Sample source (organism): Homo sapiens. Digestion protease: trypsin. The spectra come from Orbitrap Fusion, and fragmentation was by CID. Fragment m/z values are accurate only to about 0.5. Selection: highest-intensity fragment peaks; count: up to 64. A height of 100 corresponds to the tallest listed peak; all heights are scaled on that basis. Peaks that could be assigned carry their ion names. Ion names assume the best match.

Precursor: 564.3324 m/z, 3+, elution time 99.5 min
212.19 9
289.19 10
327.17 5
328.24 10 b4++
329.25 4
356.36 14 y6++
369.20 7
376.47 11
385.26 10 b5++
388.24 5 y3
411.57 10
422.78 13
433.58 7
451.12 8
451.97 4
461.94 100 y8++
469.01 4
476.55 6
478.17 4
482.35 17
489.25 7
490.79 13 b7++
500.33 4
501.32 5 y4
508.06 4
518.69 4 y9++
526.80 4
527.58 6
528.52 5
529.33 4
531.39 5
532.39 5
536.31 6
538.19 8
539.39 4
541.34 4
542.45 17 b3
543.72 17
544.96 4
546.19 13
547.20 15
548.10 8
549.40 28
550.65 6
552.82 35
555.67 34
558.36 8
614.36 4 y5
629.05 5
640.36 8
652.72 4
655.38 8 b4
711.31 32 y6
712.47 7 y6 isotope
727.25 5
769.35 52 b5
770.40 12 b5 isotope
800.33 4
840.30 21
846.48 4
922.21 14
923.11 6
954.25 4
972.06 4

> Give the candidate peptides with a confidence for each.
1. (tmt)-TPNLNPNPLINVR - very high

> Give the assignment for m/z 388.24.
m/z: 388.24 | Ion: y3 | Description: the last 3 residues (NVR), charge 1+